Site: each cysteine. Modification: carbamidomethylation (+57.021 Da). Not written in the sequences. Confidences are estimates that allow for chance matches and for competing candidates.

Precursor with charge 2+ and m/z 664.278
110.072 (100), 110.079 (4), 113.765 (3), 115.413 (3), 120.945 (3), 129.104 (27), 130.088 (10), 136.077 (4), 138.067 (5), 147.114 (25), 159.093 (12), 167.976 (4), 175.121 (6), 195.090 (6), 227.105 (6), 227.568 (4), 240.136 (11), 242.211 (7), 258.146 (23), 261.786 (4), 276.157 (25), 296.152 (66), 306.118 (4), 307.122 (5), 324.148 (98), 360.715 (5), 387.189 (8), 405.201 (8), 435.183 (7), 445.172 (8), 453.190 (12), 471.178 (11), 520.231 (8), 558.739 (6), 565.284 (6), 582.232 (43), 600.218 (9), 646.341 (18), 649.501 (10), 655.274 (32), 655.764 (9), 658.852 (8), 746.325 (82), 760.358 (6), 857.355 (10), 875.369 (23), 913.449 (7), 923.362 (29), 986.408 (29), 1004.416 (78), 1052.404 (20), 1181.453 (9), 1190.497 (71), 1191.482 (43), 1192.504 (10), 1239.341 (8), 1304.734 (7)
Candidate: HWEEPEDEEK
Match probability: 99%
Modified residues: none; Molecular formula: C57H78N14O23; Monoisotopic mass: 1326.5364 Da; Share of listed intensity explained: 80%; Protein match: Interleukin-17 receptor C (IL17RC, Q8NAC3); Position in protein: 166-175; Taxon: Homo sapiens
Ions assigned: imm H at 110.072, b2 at 324.148, y6 at 746.325, y8 at 1004.416, y9 at 1190.497, a2 at 296.152, b4 at 582.232, p-H2O²⁺ at 655.274, y8-H2O at 986.408, b7 at 923.362, y1-H2O at 129.104, y1 at 147.114, y2 at 276.157, y7 at 875.369, y2-H2O at 258.146, b8 at 1052.404, b3 at 453.190, imm W at 159.093, internal EPED at 471.178, y7-H2O at 857.355, y1-NH3 at 130.088, internal PEDEE at 600.218, b9 at 1181.453, p-NH3²⁺ at 655.764, y3 at 405.201, y3-H2O at 387.189, y4 at 520.231, b3-H2O at 435.183, internal EP at 227.105

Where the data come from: Species: Homo sapiens. Fragmented using HCD.